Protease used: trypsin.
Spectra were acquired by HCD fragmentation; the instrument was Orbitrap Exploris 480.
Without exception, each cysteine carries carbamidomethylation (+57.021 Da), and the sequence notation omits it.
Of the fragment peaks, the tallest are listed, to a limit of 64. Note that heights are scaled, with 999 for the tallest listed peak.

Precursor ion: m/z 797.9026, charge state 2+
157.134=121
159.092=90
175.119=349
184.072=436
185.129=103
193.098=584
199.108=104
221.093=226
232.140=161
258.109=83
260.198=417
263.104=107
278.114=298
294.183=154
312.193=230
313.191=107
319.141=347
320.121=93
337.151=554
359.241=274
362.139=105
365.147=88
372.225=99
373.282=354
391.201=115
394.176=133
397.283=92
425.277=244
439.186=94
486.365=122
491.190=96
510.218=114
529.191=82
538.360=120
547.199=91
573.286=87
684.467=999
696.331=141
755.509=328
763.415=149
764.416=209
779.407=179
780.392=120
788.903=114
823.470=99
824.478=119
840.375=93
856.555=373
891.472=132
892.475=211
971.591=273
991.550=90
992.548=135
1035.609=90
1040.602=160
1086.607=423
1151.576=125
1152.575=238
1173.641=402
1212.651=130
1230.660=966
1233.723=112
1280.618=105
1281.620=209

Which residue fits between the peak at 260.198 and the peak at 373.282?
A residue mass of 113.084, that of leucine or isoleucine (L/I), matches the observed gap of 113.084.

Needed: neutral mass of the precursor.
1593.791 Da, where the mass equals 2 times (m/z − 1.00728).

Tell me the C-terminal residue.
Lysine, symbol K.

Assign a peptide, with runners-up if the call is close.
#1 GSGYGSDDTAPTIIIK | 99%

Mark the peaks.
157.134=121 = none
159.092=90 = none
175.119=349 = none
184.072=436 = b3-H2O
185.129=103 = none
193.098=584 = internal GY-CO
199.108=104 = internal PT
221.093=226 = internal GY
232.140=161 = none
258.109=83 = none
260.198=417 = y2
263.104=107 = none
278.114=298 = internal GYG
294.183=154 = internal PTI-H2O
312.193=230 = internal PTI
313.191=107 = none
319.141=347 = none
320.121=93 = none
337.151=554 = a4
359.241=274 = none
362.139=105 = none
365.147=88 = b4
372.225=99 = none
373.282=354 = y3
391.201=115 = none
394.176=133 = none
397.283=92 = none
425.277=244 = internal PTII
439.186=94 = none
486.365=122 = y4
491.190=96 = b6-H2O
510.218=114 = none
529.191=82 = none
538.360=120 = internal PTIII
547.199=91 = none
573.286=87 = none
684.467=999 = y6
696.331=141 = none
755.509=328 = y7
763.415=149 = none
764.416=209 = none
779.407=179 = none
780.392=120 = none
788.903=114 = precursor-H2O 2+
823.470=99 = none
824.478=119 = none
840.375=93 = none
856.555=373 = y8
891.472=132 = none
892.475=211 = none
971.591=273 = none
991.550=90 = none
992.548=135 = none
1035.609=90 = none
1040.602=160 = none
1086.607=423 = y10
1151.576=125 = none
1152.575=238 = none
1173.641=402 = y11
1212.651=130 = y12-H2O
1230.660=966 = y12
1233.723=112 = none
1280.618=105 = none
1281.620=209 = none